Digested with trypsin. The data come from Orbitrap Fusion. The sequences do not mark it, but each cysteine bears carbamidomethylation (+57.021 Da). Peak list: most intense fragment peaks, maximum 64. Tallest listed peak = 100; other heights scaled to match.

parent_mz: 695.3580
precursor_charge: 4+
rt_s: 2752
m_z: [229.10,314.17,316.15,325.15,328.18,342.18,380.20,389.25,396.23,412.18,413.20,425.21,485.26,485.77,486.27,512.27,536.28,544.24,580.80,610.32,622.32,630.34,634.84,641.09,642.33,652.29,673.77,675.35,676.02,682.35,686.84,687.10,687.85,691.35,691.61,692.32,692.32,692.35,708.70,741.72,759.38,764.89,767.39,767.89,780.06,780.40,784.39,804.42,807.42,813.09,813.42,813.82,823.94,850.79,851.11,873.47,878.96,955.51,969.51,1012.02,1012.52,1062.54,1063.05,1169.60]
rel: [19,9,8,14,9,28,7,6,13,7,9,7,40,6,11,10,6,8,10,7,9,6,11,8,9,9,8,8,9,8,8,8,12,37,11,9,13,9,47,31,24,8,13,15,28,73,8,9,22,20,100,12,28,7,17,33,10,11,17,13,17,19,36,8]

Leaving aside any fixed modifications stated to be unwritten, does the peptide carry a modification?
No modification to report.

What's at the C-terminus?
Lysine [K].

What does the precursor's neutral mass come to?
Multiplying (m/z − 1.00728) by 4 gives a neutral mass of 2777.403 Da.

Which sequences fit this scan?
NNIVDVTNYVLHELGQPLHAFDAAK, 0.99

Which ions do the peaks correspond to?
780.40 → y21+++ iso1
708.70 → y19+++
485.26 → y9++
1063.05 → y19++ iso1
873.47 → y16++
741.72 → y20+++
823.94 → y15++
342.18 → b3
780.06 → y21+++
759.38 → y7
813.09 → y22+++
1062.54 → y19++
1012.52 → y18++ iso1
969.51 → y9
767.89 → y14++ iso1
325.15 → b3-NH3
767.39 → y14++
396.23 → LGQP internal
1012.02 → y18++
622.32 → y6
804.42 → b14-NH3++
314.17 → VDV internal
1169.60 → y21++
316.15 → DVT internal
380.20 → y7++
850.79 → y23+++

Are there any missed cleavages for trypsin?
There are none.